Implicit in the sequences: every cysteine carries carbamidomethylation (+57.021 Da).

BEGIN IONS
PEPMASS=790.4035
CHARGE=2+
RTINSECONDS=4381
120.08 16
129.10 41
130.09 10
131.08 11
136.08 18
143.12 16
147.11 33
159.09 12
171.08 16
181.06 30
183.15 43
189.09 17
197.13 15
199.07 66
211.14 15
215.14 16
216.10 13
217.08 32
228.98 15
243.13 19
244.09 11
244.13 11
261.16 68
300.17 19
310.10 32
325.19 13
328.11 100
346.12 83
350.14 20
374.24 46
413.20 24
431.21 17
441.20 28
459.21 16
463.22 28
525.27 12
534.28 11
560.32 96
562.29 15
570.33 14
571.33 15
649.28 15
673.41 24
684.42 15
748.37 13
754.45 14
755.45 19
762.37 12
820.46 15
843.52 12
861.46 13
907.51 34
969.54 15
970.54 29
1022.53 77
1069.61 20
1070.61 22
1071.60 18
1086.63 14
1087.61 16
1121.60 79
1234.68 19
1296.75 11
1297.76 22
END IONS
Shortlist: no confident match
Neutral mass: 1578.792 Da

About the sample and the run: The sample: organism: Metallosphaera javensis and Candidatus Micrarchaeota ARM-1; material: whole cells; treatment: co-culture with symbiont ARM-1. enzyme=trypsin. How were the spectra acquired? On Orbitrap Exploris 480, using HCD.